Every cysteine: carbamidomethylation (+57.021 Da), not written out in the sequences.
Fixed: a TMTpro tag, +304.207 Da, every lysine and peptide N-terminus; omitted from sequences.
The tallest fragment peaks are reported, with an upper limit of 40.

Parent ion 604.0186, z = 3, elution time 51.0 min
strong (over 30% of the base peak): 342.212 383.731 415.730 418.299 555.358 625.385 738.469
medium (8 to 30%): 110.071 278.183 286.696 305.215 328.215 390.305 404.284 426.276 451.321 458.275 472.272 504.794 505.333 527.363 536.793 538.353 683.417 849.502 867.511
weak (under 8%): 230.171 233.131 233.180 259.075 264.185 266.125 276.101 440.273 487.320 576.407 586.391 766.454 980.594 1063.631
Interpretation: LHQM[Oxidation]IELSSK (0.99)
Chemical formula: C67[13C]14H138N16[15N]4O23S
Theoretical neutral mass: 1809.0316 Da
Mass error: +1.3 ppm
Backbone bonds with an ion: 9 of 9
Protein match: Heat shock 70 kDa protein 12A (HSPA12A, O43301)
Measured neutral mass: 1809.034 Da
Residues the ladder does not order: none
Fragment annotation: 110.071 imm(H), 266.125 int(HQ), 276.101 int(QM[Oxidation]), 278.183 b2++, 305.215 tag ion, 342.212 b3++, 390.305 a1+, 415.730 b4++, 418.299 b1+, 451.321 y1+, 472.272 b5++, 527.363 a2+, 536.793 b6++, 538.353 y2+, 555.358 b2+, 625.385 y3+, 683.417 b3+, 738.469 y4+, 766.454 b4-CH4SO+, 849.502 y5-H2O+, 867.511 y5+, 980.594 y6+, 1063.631 y7-CH4SO+

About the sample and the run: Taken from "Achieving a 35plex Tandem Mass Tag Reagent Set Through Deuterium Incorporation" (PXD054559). The specimen is from Homo sapiens. Recorded for this sample: material: cells. Protein digestion was performed with trypsin. Which fragmentation method? HCD.